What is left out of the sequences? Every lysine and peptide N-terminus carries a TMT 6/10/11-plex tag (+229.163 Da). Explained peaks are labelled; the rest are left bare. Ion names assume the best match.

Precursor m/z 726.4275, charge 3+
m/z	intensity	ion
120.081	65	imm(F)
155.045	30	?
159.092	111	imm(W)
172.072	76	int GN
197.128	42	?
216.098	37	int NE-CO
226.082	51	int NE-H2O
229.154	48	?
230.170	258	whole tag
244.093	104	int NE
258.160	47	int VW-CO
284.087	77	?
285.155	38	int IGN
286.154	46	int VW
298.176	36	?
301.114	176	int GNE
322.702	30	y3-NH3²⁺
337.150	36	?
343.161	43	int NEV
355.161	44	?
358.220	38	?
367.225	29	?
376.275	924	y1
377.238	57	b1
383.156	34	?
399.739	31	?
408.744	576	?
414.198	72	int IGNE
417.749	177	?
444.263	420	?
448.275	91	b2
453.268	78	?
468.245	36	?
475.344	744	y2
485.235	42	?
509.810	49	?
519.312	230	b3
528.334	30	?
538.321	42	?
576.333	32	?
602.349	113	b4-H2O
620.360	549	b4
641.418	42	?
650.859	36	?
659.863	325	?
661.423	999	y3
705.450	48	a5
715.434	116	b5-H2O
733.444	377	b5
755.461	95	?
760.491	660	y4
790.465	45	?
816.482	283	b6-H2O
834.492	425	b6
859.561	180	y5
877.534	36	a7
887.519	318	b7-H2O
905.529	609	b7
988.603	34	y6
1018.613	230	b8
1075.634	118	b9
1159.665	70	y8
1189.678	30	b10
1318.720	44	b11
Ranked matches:
- FAATITAIGNEVVWVK	0.99
Modified residues: only the fixed ones
Molecular formula: C97[13C]8H167N21[15N]2O26
Cleavages seen: 15 of 15
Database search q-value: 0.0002
Precursor neutral mass: 2176.261 Da

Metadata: The sample was taken from Drosophila melanogaster. Sample conditions: run type: fraction series; strain: w1118; material: thorax (skeletal muscle), male; mixed conditions: age 1 week and 8 weeks; fraction: 13. Digestion was done with trypsin. Spectra from Orbitrap Fusion, fragmentation method HCD.